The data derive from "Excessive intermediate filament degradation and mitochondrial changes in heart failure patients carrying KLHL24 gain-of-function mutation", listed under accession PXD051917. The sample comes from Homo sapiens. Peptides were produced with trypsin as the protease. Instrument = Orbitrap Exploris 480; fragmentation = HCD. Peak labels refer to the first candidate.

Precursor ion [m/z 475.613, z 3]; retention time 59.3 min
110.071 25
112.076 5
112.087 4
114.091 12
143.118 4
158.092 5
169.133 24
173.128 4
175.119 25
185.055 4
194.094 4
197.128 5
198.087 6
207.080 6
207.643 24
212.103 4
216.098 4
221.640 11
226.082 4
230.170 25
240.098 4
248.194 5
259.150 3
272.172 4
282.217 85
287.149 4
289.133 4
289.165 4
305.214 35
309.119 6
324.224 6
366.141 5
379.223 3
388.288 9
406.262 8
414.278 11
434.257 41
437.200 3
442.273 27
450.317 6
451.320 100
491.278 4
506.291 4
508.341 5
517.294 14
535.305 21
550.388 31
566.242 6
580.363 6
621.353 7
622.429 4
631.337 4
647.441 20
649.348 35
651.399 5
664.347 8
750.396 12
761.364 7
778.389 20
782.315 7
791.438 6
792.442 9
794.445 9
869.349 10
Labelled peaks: 451.320 is y1 +K(tmtpro), 550.388 is y2 +V, 647.441 is y3 +P, 324.224 is y3^2, 434.257 is b1 +(tmtpro)-E, 535.305 is b2 +T, 649.348 is b3 +N, 778.389 is b4 +E, 517.294 is b2-H2O, 631.337 is b3-H2O, 761.364 is b4-NH3, 406.262 is a1, 621.353 is a3, 750.396 is a4, 305.214 is tag ion
Candidates:
1. (tmtpro)-ETNEPVK(tmtpro) (secure)
Modifications: a TMTpro tag on the N-terminus and a TMTpro tag on K7; Elemental formula: C50[13C]14H107N11[15N]4O20; Monoisotopic mass: 1423.8168 Da; Matched intensity: 44%; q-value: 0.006; Protein match: X-ray repair cross-complementing protein 6 (XRCC6, P12956); Location: 291-297; Taxon: Homo sapiens; Precursor neutral mass: 1423.817 Da